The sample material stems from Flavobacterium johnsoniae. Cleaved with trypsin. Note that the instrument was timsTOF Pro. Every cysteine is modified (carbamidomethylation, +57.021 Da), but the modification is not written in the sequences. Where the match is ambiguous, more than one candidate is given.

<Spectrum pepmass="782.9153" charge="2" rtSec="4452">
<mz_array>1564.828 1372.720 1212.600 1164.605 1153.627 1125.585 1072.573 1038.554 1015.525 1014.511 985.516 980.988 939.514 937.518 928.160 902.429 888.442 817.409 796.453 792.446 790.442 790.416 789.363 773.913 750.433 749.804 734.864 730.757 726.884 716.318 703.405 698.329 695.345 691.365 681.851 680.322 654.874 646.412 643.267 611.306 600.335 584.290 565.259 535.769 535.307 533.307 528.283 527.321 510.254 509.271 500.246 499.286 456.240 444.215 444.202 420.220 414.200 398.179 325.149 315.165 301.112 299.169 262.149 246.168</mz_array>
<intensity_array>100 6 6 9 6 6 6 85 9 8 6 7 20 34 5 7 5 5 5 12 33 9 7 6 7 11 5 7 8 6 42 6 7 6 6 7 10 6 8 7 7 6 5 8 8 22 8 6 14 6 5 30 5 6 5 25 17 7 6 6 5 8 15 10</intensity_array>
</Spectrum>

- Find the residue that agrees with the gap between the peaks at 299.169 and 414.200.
  Delta = 115.031; match: aspartate (D) (residue mass 115.027).

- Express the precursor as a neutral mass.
  The calculation (m/z − 1.00728) × 2 returns 1563.816 Da.

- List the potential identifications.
  LANDLTFSGILGTSR
Match confidence: 99%

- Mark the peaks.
  262.149 [y2+]; 299.169 [b3+]; 301.112 [int. AND]; 414.200 [b4+]; 420.220 [y4+]; 509.271 [b5-H2O+]; 510.254 [b5-NH3+]; 533.307 [y5+]; 611.306 [b6-NH3+]; 681.851 [y13-H2O++]; 703.405 [y7+]; 773.913 [p-H2O++]; 790.442 [y8+]; 902.429 [b9-NH3+]; 937.518 [y9+]; 1014.511 [b10-H2O+]; 1015.525 [b10-NH3+]; 1038.554 [y10+]; 1372.720 [b14-H2O+]; 1564.828 [p+]

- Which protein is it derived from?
  TonB-linked outer membrane protein, SusC/RagA family (SAMN05444388_10231, A0A1M5IDF3), residues 539 to 553.

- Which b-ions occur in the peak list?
  b3 and b4.

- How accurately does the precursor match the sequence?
  m/z (calc) = 782.9201; error = -6.1 ppm.